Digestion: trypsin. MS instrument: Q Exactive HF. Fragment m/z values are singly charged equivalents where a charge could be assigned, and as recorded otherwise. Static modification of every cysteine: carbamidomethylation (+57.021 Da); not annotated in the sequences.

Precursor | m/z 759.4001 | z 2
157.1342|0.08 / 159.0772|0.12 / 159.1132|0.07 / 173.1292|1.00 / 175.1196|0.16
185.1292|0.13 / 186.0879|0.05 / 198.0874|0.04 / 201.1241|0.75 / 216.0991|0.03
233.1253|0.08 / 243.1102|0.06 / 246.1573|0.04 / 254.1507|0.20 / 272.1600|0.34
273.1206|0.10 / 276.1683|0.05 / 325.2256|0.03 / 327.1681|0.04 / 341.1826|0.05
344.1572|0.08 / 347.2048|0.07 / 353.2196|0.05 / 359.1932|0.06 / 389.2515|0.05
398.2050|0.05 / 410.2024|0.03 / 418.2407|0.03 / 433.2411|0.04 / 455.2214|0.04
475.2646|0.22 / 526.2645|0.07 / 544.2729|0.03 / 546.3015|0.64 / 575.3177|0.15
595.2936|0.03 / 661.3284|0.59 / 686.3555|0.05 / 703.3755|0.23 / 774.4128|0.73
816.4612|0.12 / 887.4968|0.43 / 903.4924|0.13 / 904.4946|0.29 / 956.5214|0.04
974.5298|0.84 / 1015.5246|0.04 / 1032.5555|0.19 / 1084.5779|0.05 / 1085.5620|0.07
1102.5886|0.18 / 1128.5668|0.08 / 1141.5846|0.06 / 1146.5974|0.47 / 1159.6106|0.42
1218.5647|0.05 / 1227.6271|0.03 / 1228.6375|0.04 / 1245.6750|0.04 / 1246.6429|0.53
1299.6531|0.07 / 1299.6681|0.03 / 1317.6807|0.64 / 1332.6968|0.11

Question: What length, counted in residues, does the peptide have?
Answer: 16 amino acid residues.

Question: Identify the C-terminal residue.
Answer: Arginine, R.

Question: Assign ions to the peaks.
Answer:
  175.1196 y1
  246.1573 y2
  347.2048 y3
  418.2407 y4
  475.2646 y5
  546.3015 y6
  661.3284 y7
  774.4128 y8
  887.4968 y9
  974.5298 y10
  1102.5886 y11
  1159.6106 y12
  1246.6429 y13
  1317.6807 y14
  201.1241 b2
  272.1600 b3
  359.1932 b4
  544.2729 b6
  956.5214 y10-18
  1084.5779 y11-18
  1085.5620 y11-17
  1228.6375 y13-18
  1299.6681 y14-18
  254.1507 b3-18
  341.1826 b4-18
  398.2050 b5-18
  526.2645 b6-18
  173.1292 a2
  159.0772 internal AS
  186.0879 internal GQ
  198.0874 internal QS-18
  216.0991 internal QS
  273.1206 internal SGQ
  344.1572 internal ASGQ

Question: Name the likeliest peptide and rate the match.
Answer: TVASGQSLLDAGATAR [0.99]

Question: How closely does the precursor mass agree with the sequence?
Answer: The computed m/z is 759.3995; the error is therefore +0.7 ppm.

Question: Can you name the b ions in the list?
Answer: b2, b3, b4 and b6.

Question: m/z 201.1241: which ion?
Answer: The ion b2 accounts for m/z 201.1241: the first 2 residues (TV), charge 1+.

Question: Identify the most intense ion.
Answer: The ion a2 gives the peak at m/z 173.1292; it corresponds to the first 2 residues (TV), charge 1+, minus CO.